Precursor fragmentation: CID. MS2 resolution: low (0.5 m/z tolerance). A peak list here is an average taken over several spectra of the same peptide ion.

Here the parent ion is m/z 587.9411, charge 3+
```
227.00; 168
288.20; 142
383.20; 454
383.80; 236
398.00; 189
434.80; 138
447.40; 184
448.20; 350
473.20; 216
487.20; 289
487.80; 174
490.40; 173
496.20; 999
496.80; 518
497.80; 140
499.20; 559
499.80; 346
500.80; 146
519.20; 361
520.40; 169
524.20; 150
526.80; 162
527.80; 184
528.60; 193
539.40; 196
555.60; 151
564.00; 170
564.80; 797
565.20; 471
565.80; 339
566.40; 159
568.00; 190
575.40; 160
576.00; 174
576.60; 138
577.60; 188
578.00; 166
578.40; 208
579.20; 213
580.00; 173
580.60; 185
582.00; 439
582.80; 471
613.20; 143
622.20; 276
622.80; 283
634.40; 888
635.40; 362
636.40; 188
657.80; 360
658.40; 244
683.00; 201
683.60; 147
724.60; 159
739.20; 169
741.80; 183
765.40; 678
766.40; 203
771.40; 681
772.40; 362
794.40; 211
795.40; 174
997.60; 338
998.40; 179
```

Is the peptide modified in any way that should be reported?
Yes. The peptide carries the following: carbamidomethylation on C12.

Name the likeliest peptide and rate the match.
LFHPFEPEMDAC[Carbamidomethyl]IR (confidence 99%)

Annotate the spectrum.
288.20 -> y2, 383.20 -> y6^2, 434.80 -> b7^2, 448.20 -> y3, 490.40 -> b8-18^2, 496.20 -> y8^2, 499.20 -> b8^2, 519.20 -> y4, 564.80 -> b9^2, 582.00 -> prec-18^3, 622.20 -> b10^2, 634.40 -> y5 or y10^2, 657.80 -> b11^2, 683.00 -> y11^2, 765.40 -> y6, 766.40 -> y6 13C, 771.40 -> b6, 772.40 -> b6 13C, 794.40 -> b13^2, 997.60 -> b8, 998.40 -> b8 13C

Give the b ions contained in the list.
b6, b7, b8, b9, b10, b11 and b13.

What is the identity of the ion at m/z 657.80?
The ion observed at m/z 657.80 is b11^2. It represents the first 11 residues (LFHPFEPEMDA), charge 2+.